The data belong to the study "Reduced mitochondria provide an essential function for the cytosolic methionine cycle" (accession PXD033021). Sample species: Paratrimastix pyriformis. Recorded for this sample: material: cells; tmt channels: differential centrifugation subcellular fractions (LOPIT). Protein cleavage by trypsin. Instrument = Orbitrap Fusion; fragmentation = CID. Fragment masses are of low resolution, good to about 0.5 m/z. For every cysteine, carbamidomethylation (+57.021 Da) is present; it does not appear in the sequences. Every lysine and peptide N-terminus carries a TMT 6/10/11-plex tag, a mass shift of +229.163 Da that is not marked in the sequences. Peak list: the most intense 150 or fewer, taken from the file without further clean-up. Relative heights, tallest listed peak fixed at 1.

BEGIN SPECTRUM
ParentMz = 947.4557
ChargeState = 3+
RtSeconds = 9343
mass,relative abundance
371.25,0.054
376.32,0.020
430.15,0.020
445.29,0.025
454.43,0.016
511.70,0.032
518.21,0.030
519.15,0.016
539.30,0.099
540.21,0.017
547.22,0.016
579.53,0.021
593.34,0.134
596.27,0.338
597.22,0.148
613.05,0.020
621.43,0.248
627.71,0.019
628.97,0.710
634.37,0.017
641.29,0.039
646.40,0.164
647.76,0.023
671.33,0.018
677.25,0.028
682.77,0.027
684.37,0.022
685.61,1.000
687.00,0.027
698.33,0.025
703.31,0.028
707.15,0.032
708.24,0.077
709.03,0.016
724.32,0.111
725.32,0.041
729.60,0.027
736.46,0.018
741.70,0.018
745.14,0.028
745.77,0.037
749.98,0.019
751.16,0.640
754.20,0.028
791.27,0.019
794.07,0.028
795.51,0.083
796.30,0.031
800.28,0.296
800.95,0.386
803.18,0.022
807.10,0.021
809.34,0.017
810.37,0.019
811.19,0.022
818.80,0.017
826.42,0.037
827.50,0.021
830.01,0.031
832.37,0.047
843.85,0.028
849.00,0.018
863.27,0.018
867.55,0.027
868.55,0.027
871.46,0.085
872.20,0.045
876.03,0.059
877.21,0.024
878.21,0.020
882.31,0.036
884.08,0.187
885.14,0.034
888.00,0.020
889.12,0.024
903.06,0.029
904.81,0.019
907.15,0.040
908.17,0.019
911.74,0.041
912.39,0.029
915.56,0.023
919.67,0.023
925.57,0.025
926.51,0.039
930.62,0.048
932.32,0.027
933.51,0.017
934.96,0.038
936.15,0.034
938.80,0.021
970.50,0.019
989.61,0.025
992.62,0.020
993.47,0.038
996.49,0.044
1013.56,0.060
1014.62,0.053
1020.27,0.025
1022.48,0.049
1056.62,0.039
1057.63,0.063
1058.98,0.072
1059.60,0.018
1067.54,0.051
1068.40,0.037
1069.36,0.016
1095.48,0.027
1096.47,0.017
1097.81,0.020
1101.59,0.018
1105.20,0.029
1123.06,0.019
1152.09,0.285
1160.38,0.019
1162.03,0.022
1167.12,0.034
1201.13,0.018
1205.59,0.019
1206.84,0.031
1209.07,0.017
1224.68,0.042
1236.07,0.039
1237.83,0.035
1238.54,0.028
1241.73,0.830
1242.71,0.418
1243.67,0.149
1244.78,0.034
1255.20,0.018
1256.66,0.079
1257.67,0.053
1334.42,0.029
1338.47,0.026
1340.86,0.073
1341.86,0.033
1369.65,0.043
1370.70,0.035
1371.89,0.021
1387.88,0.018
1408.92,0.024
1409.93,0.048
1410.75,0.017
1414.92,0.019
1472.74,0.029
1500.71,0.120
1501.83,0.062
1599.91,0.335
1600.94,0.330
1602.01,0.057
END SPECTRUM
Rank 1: MADCSIDYALMVPMSMAQGPAPVR
P(correct): 99%
Formula: C118[13C]4H199N30[15N]O36S5 | Calculated mass: 2839.3402 Da | Precursor error: +1.8 ppm | Explained intensity: 59% | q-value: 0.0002 | Measured neutral mass: 2839.345 Da
Peak annotations:
m/z 685.61: b10++
m/z 1241.73: y12
m/z 628.97: b9++
m/z 751.16: b11++
m/z 1242.71: y12 isotope
m/z 596.27: y6
m/z 1599.91: b12
m/z 1600.94: b12 isotope
m/z 800.28: b12++
m/z 621.43: y12++
m/z 597.22: y6 isotope
m/z 593.34: b8++
m/z 1500.71: b11
m/z 724.32: y7
m/z 539.30: y5
m/z 795.51: y8
m/z 1256.66: b9
m/z 1340.86: y13
m/z 1501.83: b11 isotope
m/z 1013.56: y10
m/z 371.25: y3
m/z 1257.67: b9 isotope
m/z 1022.48: b7
m/z 1369.65: b10
m/z 725.32: y7 isotope
m/z 926.51: y9
m/z 1370.70: b10 isotope
m/z 1341.86: y13 isotope
m/z 540.21: y5 isotope